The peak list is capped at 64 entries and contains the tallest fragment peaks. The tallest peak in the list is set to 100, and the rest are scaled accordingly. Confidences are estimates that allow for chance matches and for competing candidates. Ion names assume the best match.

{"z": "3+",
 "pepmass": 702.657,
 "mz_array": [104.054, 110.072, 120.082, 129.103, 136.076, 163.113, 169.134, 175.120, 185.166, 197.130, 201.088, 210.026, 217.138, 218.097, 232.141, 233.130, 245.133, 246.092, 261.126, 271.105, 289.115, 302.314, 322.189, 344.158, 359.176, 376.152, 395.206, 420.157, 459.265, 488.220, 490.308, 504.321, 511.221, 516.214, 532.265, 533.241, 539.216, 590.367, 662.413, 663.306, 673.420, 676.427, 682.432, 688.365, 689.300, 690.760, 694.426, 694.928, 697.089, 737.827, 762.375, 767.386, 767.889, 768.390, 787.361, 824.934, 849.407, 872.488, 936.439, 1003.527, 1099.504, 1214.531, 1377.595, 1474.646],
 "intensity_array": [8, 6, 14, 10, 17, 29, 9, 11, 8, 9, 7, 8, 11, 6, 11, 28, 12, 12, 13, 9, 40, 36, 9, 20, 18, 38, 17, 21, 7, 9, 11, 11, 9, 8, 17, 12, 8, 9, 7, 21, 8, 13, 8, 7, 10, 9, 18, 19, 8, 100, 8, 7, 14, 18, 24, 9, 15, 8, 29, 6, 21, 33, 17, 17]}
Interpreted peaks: [(175.12, "y1"), (232.14, "y2"), (395.21, "y3"), (532.27, "y4"), (663.31, "y5"), (762.38, "y6"), (849.41, "y7"), (936.44, "y8"), (1099.50, "y9"), (1214.53, "y10"), (1377.60, "y11"), (689.30, "y11++"), (1474.65, "y12"), (737.83, "y12++"), (787.36, "y13++"), (289.12, "b3"), (420.16, "b4"), (533.24, "b5"), (271.11, "b3-H2O"), (516.21, "b5-NH3"), (169.13, "internal VP-CO"), (197.13, "internal VP"), (217.14, "internal ML-CO"), (218.10, "internal NM-CO"), (233.13, "internal PY-CO"), (245.13, "internal ML"), (246.09, "internal NM"), (261.13, "internal PY"), (359.18, "internal NML"), (376.15, "internal PYD"), (539.22, "internal PYDY"), (104.05, "M immonium"), (110.07, "H immonium"), (136.08, "Y immonium")]
Possible sequences:
  SSNMLVPYDYSSVMHYGR [very strong]
Modified residues: none | Formula: C92H136N24O29S2 | Cleavages seen: 15 of 17 | Neutral mass: 2104.949 Da | Residues whose order the peaks leave open: S1-N3

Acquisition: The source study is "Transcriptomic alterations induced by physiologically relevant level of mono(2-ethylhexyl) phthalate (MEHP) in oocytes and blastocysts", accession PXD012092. The origin of the sample is Bos taurus. Experimental condition: material: in vitro matured oocytes (pool of 200). Protease: trypsin. MS instrument: Q Exactive.